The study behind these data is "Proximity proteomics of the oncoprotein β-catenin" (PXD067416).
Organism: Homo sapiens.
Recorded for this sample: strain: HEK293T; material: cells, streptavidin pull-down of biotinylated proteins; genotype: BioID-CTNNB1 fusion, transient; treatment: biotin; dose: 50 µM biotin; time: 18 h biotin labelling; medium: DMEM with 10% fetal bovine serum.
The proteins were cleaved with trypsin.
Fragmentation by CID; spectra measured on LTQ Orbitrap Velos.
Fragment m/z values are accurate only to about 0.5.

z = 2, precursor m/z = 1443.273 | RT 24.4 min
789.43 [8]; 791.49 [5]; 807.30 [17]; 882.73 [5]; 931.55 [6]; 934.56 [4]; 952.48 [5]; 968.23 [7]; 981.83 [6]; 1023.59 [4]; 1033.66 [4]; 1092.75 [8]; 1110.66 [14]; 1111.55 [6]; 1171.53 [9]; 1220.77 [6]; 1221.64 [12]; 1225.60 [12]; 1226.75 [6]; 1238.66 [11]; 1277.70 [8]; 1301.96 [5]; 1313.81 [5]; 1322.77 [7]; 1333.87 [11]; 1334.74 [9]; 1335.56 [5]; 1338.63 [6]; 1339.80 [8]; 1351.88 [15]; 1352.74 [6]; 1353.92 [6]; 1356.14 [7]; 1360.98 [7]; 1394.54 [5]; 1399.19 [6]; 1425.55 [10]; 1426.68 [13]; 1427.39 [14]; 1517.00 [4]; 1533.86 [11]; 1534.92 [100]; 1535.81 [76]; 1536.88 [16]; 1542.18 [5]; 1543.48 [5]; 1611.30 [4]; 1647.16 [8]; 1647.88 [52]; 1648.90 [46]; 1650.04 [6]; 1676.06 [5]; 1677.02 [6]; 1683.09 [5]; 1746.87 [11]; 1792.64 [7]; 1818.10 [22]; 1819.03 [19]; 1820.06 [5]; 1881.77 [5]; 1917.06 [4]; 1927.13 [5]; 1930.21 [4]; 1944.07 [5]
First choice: QILGQLDGGSVAVLPVIDSTN[+0.9840]QYLLDR
Est. probability: 0.40
Lower-ranked matches: none of these - 0.60
Annotation: 789.43 y6-H2O | 807.30 y6 or b8-H2O | 952.48 b10-NH3 | 1023.59 y8 | 1110.66 y9 | 1220.77 b13-H2O | 1221.64 b13-NH3 | 1225.60 y10 | 1226.75 y10 13C | 1238.66 b13 | 1322.77 y25++ | 1333.87 b14-H2O | 1338.63 y11 | 1351.88 b14 | 1352.74 b14 13C | 1534.92 y13 | 1535.81 y13 13C | 1647.88 y14 | 1648.90 y14 13C | 1746.87 y15 | 1818.10 y16 | 1819.03 y16 13C | 1917.06 y17